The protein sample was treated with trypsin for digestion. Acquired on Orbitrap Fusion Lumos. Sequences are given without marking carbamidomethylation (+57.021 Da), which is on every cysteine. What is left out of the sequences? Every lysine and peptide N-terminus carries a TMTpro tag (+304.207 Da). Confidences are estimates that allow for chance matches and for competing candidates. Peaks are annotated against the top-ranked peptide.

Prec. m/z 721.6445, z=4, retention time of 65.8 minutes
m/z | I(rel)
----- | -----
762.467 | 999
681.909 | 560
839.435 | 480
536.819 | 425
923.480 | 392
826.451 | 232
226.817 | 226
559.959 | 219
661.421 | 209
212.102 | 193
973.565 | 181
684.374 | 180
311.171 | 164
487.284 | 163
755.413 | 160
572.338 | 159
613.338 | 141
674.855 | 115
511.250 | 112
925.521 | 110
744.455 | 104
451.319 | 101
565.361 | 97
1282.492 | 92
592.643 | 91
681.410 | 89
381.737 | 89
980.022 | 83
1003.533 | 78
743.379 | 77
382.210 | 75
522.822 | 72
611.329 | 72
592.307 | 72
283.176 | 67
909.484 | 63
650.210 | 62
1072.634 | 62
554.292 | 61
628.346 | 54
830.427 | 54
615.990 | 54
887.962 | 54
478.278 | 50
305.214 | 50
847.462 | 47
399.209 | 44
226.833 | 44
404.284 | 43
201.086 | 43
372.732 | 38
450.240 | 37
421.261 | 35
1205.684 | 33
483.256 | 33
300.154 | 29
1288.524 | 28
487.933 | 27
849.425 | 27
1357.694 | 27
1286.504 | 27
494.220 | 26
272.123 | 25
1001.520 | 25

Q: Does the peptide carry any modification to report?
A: None to report.

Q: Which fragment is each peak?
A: 399.209 y3 +SHR, 613.338 y5 +TL, 684.374 y6 +A, 755.413 y7 +A, 826.451 y8 +A, 925.521 y9 +V, 847.462 b4, 674.855 b8^2, 450.240 b8^3, 487.933 b9^3 +I, 839.435 b11^2 +TD, 559.959 b11^3, 887.962 b12^2 +P, 592.307 b12^3, 923.480 b13^2 +A, 615.990 b13^3, 980.022 b14^2 +I, 830.427 b11-18^2, 478.278 int HVQI, 511.250 int HHHV, 305.214 cleaved tag, 592.643 b12^3 13C

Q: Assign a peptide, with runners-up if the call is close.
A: YELHHHVQITDPAIVAAATLSHR
Posterior probability: 0.99
Lower-ranked matches: none found

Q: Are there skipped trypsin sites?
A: The peptide contains none.

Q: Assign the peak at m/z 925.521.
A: m/z 925.521 corresponds to y9, i.e. the last 9 residues (VAAATLSHR), charge 1+.

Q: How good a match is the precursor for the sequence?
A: Using the theoretical m/z of 721.6442, one obtains an error of +0.4 ppm.

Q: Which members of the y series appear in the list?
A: y3, y5, y6, y7, y8 and y9.